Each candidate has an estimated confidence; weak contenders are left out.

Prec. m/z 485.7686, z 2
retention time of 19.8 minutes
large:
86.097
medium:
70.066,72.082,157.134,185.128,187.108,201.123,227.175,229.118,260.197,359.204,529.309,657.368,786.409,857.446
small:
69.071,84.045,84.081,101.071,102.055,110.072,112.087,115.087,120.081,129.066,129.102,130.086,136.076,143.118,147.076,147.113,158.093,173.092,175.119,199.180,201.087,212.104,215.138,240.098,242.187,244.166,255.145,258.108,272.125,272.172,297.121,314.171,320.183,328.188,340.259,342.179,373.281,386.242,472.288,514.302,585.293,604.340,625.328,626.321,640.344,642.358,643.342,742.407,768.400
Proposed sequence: IAEQGLSPR
Confidence: 0.99
PTMs: none; Elemental formula: C41H71N13O14; Matched intensity: 63%; Cleavages seen: 8 of 8; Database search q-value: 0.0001; Measured neutral mass: 969.523 Da; Stretches of unproven order: none
Fragment assignments:
  175.119 y1
  272.172 y2
  359.204 y3
  472.288 y4
  529.309 y5
  657.368 y6
  786.409 y7
  857.446 y8
  185.128 b2
  314.171 b3
  158.093 y1-NH3
  255.145 y2-NH3
  342.179 y3-NH3
  640.344 y6-NH3
  320.183 y6-H2O 2+
  768.400 y7-H2O
  157.134 a2
  173.092 AE-CO internal
  201.087 AE internal
  201.123 LS internal
  240.098 EQ-H2O internal
  258.108 EQ internal
  70.066 imm P
  84.045 imm E-H2O
  86.097 imm L/I
  101.071 imm Q
  102.055 imm E
  112.087 imm R-NH3

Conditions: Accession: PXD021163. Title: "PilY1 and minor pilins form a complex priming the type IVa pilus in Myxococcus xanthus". This one is from Myxococcus xanthus DK 1622. Sample details: strain: DK1622 derivative. Enzymatic digestion was performed using trypsin. Data acquired on Q Exactive.